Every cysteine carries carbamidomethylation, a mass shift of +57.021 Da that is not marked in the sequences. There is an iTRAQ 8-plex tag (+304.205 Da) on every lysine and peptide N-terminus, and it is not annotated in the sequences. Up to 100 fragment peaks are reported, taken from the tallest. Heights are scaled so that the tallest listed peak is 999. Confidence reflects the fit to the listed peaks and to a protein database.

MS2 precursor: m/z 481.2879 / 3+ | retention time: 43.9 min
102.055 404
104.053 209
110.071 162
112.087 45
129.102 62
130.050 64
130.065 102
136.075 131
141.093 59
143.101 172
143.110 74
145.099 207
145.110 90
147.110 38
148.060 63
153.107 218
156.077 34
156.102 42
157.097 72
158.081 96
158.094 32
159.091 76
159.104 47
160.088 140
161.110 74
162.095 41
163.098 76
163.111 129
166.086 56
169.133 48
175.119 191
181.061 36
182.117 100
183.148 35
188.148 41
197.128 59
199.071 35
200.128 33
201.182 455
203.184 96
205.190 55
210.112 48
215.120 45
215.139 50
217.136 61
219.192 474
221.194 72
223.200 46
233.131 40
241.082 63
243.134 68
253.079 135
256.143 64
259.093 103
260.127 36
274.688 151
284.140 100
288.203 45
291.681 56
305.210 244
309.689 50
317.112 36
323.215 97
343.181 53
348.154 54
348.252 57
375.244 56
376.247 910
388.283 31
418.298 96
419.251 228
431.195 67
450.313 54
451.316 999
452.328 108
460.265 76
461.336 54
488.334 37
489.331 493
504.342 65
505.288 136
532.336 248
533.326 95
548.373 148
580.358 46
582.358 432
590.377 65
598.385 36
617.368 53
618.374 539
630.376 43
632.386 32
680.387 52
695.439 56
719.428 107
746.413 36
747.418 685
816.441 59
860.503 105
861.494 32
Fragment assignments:
ion	m/z
y1	451.316
y2	582.358
y2++	291.681
y3	695.439
b1	376.247
b2	489.331
b3	618.374
b4	747.418
b5	860.503
a1	348.252
a2	461.336
a3	590.377
imm. E	102.055
imm. M	104.053
cleaved tag	305.210
Possible sequences:
1) AIEELMK	low
2) ALEELMK	very low
Observed mass: 1440.842 Da

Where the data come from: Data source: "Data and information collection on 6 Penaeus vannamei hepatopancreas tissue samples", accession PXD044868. In terms of species, the sample is from Penaeus vannamei. Conditions of this sample: material: hepatopancreas; treatment: white spot syndrome virus infection; time: 12 h post infection. The protein sample was treated with trypsin for digestion. Analysis was carried out on Q Exactive HF.